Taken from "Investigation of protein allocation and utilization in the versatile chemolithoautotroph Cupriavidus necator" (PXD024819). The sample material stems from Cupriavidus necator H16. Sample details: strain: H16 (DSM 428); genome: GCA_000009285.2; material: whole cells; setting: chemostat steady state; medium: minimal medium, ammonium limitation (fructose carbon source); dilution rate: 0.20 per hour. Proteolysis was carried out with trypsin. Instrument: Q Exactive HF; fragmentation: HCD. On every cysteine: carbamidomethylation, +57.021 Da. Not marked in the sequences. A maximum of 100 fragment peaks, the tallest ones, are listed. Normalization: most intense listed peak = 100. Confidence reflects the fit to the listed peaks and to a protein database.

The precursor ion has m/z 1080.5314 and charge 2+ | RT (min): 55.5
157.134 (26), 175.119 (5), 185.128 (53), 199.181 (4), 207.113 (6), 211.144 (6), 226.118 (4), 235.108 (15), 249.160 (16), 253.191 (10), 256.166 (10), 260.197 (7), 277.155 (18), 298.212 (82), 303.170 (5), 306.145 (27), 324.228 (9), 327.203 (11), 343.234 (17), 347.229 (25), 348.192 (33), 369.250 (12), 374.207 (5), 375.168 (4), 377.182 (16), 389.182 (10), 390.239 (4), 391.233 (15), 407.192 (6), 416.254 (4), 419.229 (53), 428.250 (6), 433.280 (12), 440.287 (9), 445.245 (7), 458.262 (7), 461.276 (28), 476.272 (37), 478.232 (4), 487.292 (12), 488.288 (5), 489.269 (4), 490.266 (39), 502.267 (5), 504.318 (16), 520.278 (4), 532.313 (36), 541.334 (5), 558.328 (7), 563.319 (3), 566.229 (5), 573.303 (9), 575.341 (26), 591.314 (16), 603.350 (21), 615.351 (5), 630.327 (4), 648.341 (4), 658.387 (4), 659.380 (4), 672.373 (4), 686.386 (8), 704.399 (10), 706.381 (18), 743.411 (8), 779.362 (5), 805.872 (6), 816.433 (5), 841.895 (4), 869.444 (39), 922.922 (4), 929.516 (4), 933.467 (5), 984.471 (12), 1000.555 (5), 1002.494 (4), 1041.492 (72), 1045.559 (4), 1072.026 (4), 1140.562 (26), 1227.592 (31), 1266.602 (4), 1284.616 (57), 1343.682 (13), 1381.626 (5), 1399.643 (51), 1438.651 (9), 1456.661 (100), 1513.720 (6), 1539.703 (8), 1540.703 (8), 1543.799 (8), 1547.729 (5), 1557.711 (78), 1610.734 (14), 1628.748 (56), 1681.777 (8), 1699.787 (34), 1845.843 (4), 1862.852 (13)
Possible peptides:
  AIIYAATGN(deam)GSVGDYMVESLK [0.99]
Modified residues: deamidation on N9 | Formula: C95H150N22O33S | Monoisotopic mass: 2159.0456 Da | Precursor mass error: +1.2 ppm | Bond coverage: 18 of 20 | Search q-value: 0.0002 | Protein: Asparaginase (ansA, Q0KAG0) | Residues: 286-306 | Measured neutral mass: 2159.048 Da | Residues whose order the peaks leave open: A1-I2, L20-K21
Peak identities:
157.13: a2
185.13: b2
207.11: int(YA-CO)
235.11: int(YA)
249.16: int(IY-CO)
260.20: y2
277.16: int(IY)
298.21: b3
306.15: int(YAA)
347.23: y3
348.19: int(IYA)
390.24: int(IIY)
407.19: int(YAAT)
419.23: int(IYAA)
433.28: a4
458.26: y4-H2O
461.28: b4
476.27: y4
504.32: a5
532.31: b5
575.34: y5
603.35: b6
686.39: b7-H2O
704.40: b7
706.38: y6
743.41: b8-H2O
779.36: y15 2+
805.87: y16-H2O 2+
869.44: y7
922.92: y18-H2O 2+
933.47: b10
984.47: y8
1002.49: b11-H2O
1041.49: y9
1072.03: parent-NH3 2+
1140.56: y10
1227.59: y11
1266.60: y12-H2O
1284.62: y12
1381.63: y13-H2O
1399.64: y13
1438.65: y14-H2O
1456.66: y14
1539.70: y15-H2O
1540.70: y15-H2O M+1
1557.71: y15
1610.73: y16-H2O
1628.75: y16
1681.78: y17-H2O
1699.79: y17
1862.85: y18